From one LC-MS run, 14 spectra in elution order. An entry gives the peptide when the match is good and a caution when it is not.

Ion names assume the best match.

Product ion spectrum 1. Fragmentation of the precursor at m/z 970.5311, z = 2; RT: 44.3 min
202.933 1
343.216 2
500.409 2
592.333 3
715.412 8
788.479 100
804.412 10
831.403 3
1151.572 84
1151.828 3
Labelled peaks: no assignments
Best match: not identified

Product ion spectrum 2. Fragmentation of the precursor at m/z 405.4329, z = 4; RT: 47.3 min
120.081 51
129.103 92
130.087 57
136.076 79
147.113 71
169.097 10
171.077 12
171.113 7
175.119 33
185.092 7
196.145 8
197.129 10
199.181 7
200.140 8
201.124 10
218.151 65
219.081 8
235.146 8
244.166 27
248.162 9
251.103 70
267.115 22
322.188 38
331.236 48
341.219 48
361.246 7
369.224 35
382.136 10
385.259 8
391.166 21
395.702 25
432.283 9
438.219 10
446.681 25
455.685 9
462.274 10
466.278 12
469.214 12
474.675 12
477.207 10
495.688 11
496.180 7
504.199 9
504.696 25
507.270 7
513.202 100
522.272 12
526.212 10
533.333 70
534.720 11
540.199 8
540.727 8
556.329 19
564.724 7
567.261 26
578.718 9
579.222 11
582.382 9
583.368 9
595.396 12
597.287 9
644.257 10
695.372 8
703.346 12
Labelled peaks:
mz,ion
129.103,y1-18
130.087,y1-17
147.113,y1
200.140,y2-18
201.124,y2-17
218.151,y2
331.236,y3
382.136,b3
446.681,b7-18^2
455.685,b7^2
462.274,y4
496.180,b4
504.199,b8-18^2
504.696,b8-17^2
513.202,b8^2
578.718,b9^2
579.222,b9^2 iso1
Best match: DEHNEERDMMLAK at M+1 - 0.99
Mods: none | Monoisotopic mass: 1616.6923 Da

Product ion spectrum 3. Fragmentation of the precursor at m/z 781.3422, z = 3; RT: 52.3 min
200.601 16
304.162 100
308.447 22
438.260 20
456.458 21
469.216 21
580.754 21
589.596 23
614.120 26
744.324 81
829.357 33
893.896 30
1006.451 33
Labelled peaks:
mz,ion
304.162,y2
580.754,y9^2
744.324,y12^2
829.357,y14^2
1006.451,y17^2
Best match: EAEPEQVAPETPEDRDEDER at M+1 - 0.85
Mods: none | Monoisotopic mass: 2339.9990 Da

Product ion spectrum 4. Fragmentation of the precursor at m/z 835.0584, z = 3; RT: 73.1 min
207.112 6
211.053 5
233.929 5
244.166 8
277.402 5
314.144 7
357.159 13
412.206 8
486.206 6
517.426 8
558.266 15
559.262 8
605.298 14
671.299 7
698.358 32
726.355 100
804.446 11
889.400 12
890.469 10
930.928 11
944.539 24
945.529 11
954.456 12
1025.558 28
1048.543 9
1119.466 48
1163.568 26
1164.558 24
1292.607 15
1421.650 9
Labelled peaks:
mz,ion
244.166,y2
357.159,internal PMQ
412.206,b9^2
486.206,internal PMQE
558.266,b6
605.298,y5
698.358,a8
726.355,b8
889.400,y16^2
890.469,y8
954.456,b10
1048.543,y10
1163.568,y11
1292.607,y12
1421.650,y13
Best match: GRDAGTPAPMQEEN[+0.9840]GTTAIMETPK - 0.90
Mods: deamidation on N14 | Monoisotopic mass: 2502.1367 Da | Error: +6.7 ppm

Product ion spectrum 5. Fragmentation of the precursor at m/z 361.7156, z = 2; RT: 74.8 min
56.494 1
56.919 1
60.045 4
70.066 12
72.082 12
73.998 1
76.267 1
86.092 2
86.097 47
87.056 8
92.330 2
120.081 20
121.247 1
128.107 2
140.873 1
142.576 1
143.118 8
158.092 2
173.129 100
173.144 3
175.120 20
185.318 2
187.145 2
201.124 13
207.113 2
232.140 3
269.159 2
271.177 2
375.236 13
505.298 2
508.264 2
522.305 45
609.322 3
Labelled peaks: no assignments
Best match: unknown

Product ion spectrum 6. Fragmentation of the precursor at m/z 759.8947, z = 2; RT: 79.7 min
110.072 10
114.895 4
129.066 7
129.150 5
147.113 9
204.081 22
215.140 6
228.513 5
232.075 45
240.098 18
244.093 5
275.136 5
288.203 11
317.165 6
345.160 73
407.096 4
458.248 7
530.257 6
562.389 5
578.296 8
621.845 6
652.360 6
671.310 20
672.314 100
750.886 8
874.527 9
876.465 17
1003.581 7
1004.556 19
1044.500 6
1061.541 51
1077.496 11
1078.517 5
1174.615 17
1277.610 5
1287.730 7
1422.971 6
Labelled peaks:
mz,ion
147.113,y1
204.081,a2
215.140,internal LT
232.075,b2
317.165,a3
345.160,b3
458.248,b4
578.296,y5
750.886,p-18^2
876.465,y8
1044.500,y10-17
1061.541,y10
1174.615,y11
1287.730,y12
Best match: C[+57.0215]ALIGQGQLTQAMK - 0.90
Mods: carbamidomethylation on C1 | Monoisotopic mass: 1517.7694 Da | Error: +3.6 ppm

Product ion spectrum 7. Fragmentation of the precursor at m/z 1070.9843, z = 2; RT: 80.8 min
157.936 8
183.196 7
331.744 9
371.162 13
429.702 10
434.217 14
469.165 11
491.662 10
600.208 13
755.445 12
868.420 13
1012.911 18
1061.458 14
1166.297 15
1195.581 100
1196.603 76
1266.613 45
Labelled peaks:
mz,ion
434.217,y3
469.165,b4-17
600.208,b5-17
868.420,y7
1061.458,p-18^2
1195.581,y10
1266.613,y11
Best match: QENNMQEAPTEYASIC[+57.0215]VR at M+1 - 0.60

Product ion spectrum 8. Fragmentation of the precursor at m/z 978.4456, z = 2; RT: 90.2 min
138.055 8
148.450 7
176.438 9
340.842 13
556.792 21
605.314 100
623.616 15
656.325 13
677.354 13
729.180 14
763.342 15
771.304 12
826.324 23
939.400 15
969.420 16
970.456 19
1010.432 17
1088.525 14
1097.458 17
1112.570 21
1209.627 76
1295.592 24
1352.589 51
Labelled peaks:
mz,ion
826.324,y6
939.400,y7
969.420,p-18^2
1010.432,y8
1097.458,y9
1295.592,y11
1352.589,y12
Best match: VGISSC[+57.0215]GPTSAIC[+57.0215]MC[+57.0215]DLK - 0.90
Mods: carbamidomethylation on C6, carbamidomethylation on C13 and carbamidomethylation on C15 | Monoisotopic mass: 1954.8621 Da | Error: +7.4 ppm

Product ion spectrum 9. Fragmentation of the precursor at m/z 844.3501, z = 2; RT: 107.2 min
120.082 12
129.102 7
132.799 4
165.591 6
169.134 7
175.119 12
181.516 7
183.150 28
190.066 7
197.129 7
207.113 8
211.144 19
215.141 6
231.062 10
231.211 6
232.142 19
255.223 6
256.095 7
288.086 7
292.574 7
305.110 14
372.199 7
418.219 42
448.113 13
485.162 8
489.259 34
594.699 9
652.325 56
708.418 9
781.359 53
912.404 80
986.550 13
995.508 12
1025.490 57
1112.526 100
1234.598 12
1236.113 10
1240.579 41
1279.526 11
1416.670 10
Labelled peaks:
mz,ion
175.119,y1
231.062,b2
232.142,y2
288.086,b3
418.219,y3
448.113,b4
489.259,y4
652.325,y5
781.359,y6
912.404,y7
1025.490,y8
1112.526,y9
1240.579,y10
Best match: DDGC[+57.0215]QSLMEYAWGR - 0.99
Mods: carbamidomethylation on C4 | Monoisotopic mass: 1686.6766 Da | Error: +5.3 ppm

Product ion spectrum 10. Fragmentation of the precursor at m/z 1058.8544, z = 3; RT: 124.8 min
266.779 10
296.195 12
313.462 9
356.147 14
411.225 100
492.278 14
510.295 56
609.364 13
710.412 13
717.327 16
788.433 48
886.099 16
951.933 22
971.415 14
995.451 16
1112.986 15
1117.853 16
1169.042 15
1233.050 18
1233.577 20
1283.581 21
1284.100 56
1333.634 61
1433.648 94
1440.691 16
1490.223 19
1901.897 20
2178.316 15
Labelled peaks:
mz,ion
296.195,b3
356.147,internal PEE
411.225,b4
492.278,b5-18
510.295,b5
609.364,b6
710.412,b7
717.327,y12^2
971.415,y8
1233.050,y21^2
1283.581,y22^2
1433.648,y12
1901.897,y16
Best match: PVVDVVTELSFSPEEIPVHEVEC[+57.0215]SYSAR - 0.90
Mods: carbamidomethylation on C23 | Monoisotopic mass: 3173.5227 Da | Error: +5.9 ppm

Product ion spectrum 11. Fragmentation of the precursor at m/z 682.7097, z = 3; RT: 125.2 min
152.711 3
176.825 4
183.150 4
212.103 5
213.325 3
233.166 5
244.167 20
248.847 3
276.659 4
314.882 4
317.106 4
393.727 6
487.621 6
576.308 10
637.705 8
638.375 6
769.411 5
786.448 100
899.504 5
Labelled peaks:
mz,ion
233.166,a2
393.727,y7^2
576.308,y5
769.411,y7-17
786.448,y7
Best match: LFQENSLLNSLPLNSLSR at M+1 - 0.25 / AKKFYLC[+57.0215]LFSGPSTSLPK at M+2 - 0.25
The evidence is split between these peptides.

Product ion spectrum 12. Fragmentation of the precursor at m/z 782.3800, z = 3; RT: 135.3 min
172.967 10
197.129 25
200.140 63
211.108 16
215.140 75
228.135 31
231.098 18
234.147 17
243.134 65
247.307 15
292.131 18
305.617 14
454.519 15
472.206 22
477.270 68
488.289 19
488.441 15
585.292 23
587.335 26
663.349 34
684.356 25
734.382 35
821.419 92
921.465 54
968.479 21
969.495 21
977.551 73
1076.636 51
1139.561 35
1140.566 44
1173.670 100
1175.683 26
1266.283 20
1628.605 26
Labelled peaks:
mz,ion
200.140,a2
211.108,b2-17
228.135,b2
234.147,y2
472.206,b4
477.270,y5
585.292,b5
663.349,y6
684.356,b6
734.382,y7
821.419,y8
968.479,y9
1139.561,y11
1140.566,y11 iso1
Best match: NLEDLVTEYQGNFSAWSGVSK at M+1 - 0.99
Mods: none | Monoisotopic mass: 2343.1019 Da

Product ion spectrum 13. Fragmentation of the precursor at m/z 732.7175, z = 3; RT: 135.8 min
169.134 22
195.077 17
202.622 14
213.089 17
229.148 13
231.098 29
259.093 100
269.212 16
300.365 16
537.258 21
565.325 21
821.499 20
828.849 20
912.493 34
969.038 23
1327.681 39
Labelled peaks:
mz,ion
231.098,a2
259.093,b2
537.258,y5
912.493,y17^2
969.038,y18^2
1327.681,y12
Best match: EEIPVSNVAELLHQVAMGMK at M+1 - 0.60

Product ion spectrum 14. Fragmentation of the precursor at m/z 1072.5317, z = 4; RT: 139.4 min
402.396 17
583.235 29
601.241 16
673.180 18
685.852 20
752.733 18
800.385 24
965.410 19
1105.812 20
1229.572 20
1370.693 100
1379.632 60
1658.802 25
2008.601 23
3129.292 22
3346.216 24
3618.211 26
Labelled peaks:
mz,ion
583.235,b5-18
601.241,b5
685.852,y11^2
800.385,y6
1370.693,y11
Best match: EEENVGIDITQPLYMQQLGEINITGEPFLNVNC[+57.0215]EHIK at M+2 - 0.50

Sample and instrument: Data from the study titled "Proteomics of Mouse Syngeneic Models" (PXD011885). Origin (species): Mus musculus. Ten commonly used mouse syngeneic tumor models were characterised by proteomics, alongside genomics and transcriptomics, to compare them with human tumors for immuno-oncology model selection. Cells grown in vitro and tumors grown in immunocompetent strain-matched mice were split into membrane-enriched and soluble fractions. These runs are membrane fractions, one per model. Sample conditions: strain: EL4; tumor type: T cell lymphoma; extract: membrane-enriched fraction. The digestion used trypsin. Measured on Q Exactive (HCD).